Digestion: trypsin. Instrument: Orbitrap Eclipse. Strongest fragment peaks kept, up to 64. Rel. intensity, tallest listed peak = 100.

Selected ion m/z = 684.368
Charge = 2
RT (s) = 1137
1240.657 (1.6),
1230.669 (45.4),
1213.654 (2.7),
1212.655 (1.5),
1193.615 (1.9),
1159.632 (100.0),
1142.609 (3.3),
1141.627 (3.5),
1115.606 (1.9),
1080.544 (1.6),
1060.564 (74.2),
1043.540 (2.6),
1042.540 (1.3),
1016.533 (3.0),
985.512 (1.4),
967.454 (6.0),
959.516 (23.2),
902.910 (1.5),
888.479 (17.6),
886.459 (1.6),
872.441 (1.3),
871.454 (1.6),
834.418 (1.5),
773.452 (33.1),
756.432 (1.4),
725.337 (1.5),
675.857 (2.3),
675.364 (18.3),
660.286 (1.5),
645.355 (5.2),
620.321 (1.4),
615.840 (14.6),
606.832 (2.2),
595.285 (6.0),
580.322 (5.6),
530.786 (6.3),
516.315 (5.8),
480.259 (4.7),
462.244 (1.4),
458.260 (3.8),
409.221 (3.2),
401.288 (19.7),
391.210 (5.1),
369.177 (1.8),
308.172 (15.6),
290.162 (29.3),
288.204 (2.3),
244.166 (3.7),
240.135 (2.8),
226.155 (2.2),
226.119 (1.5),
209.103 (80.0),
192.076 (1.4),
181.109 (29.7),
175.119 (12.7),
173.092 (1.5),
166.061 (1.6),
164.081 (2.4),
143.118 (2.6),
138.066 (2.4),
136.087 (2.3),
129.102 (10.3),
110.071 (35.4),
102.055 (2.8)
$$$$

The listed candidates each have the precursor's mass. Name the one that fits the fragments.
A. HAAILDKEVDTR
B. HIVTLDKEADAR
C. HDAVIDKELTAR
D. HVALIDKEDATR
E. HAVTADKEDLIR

Answer: E
Count of matched b and y ions: 7 for A, 4 for B, 4 for C, 7 for D and 22 for E.

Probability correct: 99%
Annotated peaks: 102.055 = Imm-E | 110.071 = Imm-H | 173.092 = TA internal | 175.119 = y1 | 181.109 = a2 | 209.103 = b2 | 288.204 = y2 | 290.162 = b3-H2O | 308.172 = b3 | 391.210 = b4-H2O | 401.288 = y3 | 409.221 = b4 | 462.244 = b5-H2O | 480.259 = b5 | 516.315 = y4 | 530.786 = y9++ | 580.322 = y10++ | 595.285 = b6 | 606.832 = y11-H2O++ | 615.840 = y11++ | 645.355 = y5 | 675.364 = p-H2O++ | 675.857 = p-NH3++ | 756.432 = y6-NH3 | 773.452 = y6 | 834.418 = b8-H2O | 871.454 = y7-NH3 | 888.479 = y7 | 959.516 = y8 | 967.454 = b9 | 1043.540 = y9-NH3 | 1060.564 = y9 | 1080.544 = b10 | 1141.627 = y10-H2O | 1142.609 = y10-NH3 | 1159.632 = y10 | 1193.615 = b11 | 1212.655 = y11-H2O | 1213.654 = y11-NH3 | 1230.669 = y11